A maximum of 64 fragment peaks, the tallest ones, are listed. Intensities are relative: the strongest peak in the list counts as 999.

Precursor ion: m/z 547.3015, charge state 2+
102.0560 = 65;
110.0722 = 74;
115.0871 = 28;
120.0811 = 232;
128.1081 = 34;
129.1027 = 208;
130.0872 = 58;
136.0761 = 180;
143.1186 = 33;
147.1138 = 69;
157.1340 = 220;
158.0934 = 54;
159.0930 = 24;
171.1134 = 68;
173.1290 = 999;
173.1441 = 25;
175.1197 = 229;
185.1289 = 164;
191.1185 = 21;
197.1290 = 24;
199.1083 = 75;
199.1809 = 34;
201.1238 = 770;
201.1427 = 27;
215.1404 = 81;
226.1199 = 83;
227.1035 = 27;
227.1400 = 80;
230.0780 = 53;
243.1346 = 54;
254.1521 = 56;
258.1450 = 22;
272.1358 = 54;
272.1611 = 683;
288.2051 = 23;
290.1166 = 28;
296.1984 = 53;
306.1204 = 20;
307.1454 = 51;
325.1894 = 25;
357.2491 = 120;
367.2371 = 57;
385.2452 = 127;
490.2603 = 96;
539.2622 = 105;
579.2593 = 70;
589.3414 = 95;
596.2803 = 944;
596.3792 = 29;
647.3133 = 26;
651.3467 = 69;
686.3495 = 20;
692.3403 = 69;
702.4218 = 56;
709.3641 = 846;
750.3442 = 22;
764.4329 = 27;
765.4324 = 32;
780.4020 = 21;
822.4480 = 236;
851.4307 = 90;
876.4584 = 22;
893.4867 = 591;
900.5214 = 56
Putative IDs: {"SIAILGSYNR": "high"}
Mods: none
Calculated monoisotopic mass: 1092.5928 Da
Precursor mass error: -3.9 ppm
Backbone bonds with an ion: 6 of 9
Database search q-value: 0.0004
Precursor neutral mass: 1092.588 Da
Termini: one end was not made by the enzyme
Order not fixed by the main ion series: S1-I2, S7-N9
Ion assignments:
102.0560 = 65 [unassigned];
110.0722 = 74 [unassigned];
115.0871 = 28 [unassigned];
120.0811 = 232 [unassigned];
128.1081 = 34 [unassigned];
129.1027 = 208 [unassigned];
130.0872 = 58 [unassigned];
136.0761 = 180 [imm. Y];
143.1186 = 33 [internal-LG-CO];
147.1138 = 69 [unassigned];
157.1340 = 220 [internal-IA-CO];
158.0934 = 54 [y1-NH3];
159.0930 = 24 [unassigned];
171.1134 = 68 [internal-LG];
173.1290 = 999 [a2];
173.1441 = 25 [unassigned];
175.1197 = 229 [y1];
185.1289 = 164 [internal-IA];
191.1185 = 21 [unassigned];
197.1290 = 24 [unassigned];
199.1083 = 75 [unassigned];
199.1809 = 34 [unassigned];
201.1238 = 770 [b2];
201.1427 = 27 [unassigned];
215.1404 = 81 [unassigned];
226.1199 = 83 [unassigned];
227.1035 = 27 [unassigned];
227.1400 = 80 [unassigned];
230.0780 = 53 [unassigned];
243.1346 = 54 [unassigned];
254.1521 = 56 [b3-H2O];
258.1450 = 22 [internal-LGS];
272.1358 = 54 [y2-NH3];
272.1611 = 683 [b3];
288.2051 = 23 [unassigned];
290.1166 = 28 [unassigned];
296.1984 = 53 [unassigned];
306.1204 = 20 [unassigned];
307.1454 = 51 [unassigned];
325.1894 = 25 [unassigned];
357.2491 = 120 [a4];
367.2371 = 57 [b4-H2O];
385.2452 = 127 [b4];
490.2603 = 96 [unassigned];
539.2622 = 105 [y4];
579.2593 = 70 [y5-NH3];
589.3414 = 95 [unassigned];
596.2803 = 944 [y5];
596.3792 = 29 [unassigned];
647.3133 = 26 [unassigned];
651.3467 = 69 [unassigned];
686.3495 = 20 [unassigned];
692.3403 = 69 [y6-NH3];
702.4218 = 56 [unassigned];
709.3641 = 846 [y6];
750.3442 = 22 [unassigned];
764.4329 = 27 [unassigned];
765.4324 = 32 [unassigned];
780.4020 = 21 [unassigned];
822.4480 = 236 [y7];
851.4307 = 90 [unassigned];
876.4584 = 22 [y8-NH3];
893.4867 = 591 [y8];
900.5214 = 56 [unassigned]

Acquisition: The sample was taken from Homo sapiens. Conditions of this sample: material: brain tumor tissue; clinical group: meningioma. The digesting enzyme was trypsin. Instrument: Q Exactive, HCD.